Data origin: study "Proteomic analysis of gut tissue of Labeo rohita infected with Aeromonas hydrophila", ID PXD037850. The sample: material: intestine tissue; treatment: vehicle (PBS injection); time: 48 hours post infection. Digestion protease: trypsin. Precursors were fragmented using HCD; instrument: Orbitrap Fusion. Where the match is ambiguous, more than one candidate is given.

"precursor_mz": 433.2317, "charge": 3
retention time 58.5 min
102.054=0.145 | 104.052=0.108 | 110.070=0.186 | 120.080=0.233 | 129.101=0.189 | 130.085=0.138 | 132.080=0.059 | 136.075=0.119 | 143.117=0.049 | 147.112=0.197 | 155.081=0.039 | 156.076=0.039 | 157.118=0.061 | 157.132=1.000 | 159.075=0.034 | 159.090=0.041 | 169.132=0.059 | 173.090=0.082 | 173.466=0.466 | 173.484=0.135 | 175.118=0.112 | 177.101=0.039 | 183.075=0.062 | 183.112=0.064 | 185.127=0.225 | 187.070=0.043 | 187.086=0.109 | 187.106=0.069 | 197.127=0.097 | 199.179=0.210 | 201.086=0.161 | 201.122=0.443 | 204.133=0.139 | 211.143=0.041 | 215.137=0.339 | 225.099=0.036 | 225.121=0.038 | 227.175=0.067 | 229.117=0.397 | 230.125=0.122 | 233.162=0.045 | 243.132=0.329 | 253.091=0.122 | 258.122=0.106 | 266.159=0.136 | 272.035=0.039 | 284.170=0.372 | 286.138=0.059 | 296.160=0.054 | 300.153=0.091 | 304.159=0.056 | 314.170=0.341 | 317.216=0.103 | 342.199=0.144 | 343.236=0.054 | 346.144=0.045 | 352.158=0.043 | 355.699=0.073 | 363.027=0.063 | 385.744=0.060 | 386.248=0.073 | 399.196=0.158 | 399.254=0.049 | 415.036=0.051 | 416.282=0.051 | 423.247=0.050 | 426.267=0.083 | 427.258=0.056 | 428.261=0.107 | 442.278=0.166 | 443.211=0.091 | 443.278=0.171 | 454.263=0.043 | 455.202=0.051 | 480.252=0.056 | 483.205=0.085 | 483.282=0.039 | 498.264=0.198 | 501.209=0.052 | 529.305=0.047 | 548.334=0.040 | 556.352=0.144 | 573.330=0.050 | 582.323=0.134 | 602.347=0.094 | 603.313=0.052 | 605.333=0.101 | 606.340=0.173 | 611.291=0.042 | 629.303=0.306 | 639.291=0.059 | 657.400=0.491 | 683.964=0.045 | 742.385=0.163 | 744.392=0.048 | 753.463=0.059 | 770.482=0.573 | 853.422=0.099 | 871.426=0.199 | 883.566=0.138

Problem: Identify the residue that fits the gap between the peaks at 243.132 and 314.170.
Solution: Difference 71.038, in line with alanine (A) (residue mass 71.037).

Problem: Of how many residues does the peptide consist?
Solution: 11 residues in total.

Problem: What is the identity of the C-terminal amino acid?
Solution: Lysine, i.e. K.

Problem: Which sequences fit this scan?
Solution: IEAIEIMVDHK, confident

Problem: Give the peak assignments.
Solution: 284.170 is y2, 314.170 is b3, 215.137 is a2, 243.132 is b2, 629.303 is y5, 871.426 is y7, 498.264 is y4, 147.112 is y1, 129.101 is y1-H2O, 110.070 is immonium H, 742.385 is y6, 399.196 is y3, 102.054 is immonium E, 130.085 is y1-NH3, 266.159 is y2-H2O, 104.052 is immonium M, 853.422 is y7-H2O, 443.211 is int EAIE, 480.252 is y4-H2O, 296.160 is b3-H2O, 352.158 is int VDH, 611.291 is y5-H2O, 225.121 is b2-H2O